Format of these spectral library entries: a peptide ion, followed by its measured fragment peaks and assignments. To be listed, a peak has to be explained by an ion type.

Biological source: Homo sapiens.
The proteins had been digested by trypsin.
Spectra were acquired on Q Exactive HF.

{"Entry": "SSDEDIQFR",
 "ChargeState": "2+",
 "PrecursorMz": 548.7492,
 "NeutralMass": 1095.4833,
 "peaks": [[84.045, 38, "Imm-E-H2O"], [86.097, 100, "Imm-L/I"], [101.071, 23, "Imm-Q"], [102.055, 55, "Imm-E"], [120.081, 81, "Imm-F"], [147.077, 67, "a2+"], [157.060, 30, "b2-H2O+"], [175.072, 43, "b2+"], [175.119, 54, "y1+"], [245.076, 25, "int DE"], [272.087, 33, "b3-H2O+"], [322.188, 36, "y2+"], [360.105, 22, "int DED"], [450.245, 52, "y3+"], [563.324, 54, "y4+"], [678.357, 65, "y5+"], [807.399, 32, "y6+"], [922.422, 54, "y7+"]]}
Conf.: 99%

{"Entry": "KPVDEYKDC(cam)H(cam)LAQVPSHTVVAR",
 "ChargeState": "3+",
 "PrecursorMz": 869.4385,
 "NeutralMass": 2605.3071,
 "peaks": [[226.155, 5, "b2+"], [246.155, 4, "y2+"], [307.211, 10, "b3-H2O+"], [325.222, 4, "b3+"], [338.180, 3, "int HTV"], [433.743, 5, "y8++"], [440.247, 8, "b4+"], [545.339, 4, "y5+"], [569.288, 5, "b5+"], [665.297, 8, "b10++"], [721.836, 11, "b11++"], [757.352, 9, "b12++"], [812.872, 5, "b13-NH3++"], [816.417, 7, "y14++"], [821.386, 16, "b13++"], [849.443, 4, "y8-NH3+"], [866.480, 100, "y8+"], [957.459, 4, "b8-H2O+"], [965.543, 19, "y9+"], [975.467, 7, "b8+"], [1084.034, 4, "y18++"], [1093.600, 16, "y10+"], [1118.474, 3, "b9-NH3+"], [1135.495, 3, "b9+"], [1141.543, 4, "y19++"], [1164.642, 31, "y11+"], [1191.083, 5, "y20++"], [1239.609, 8, "y21++"], [1277.733, 9, "y12+"]]}
Conf.: 90%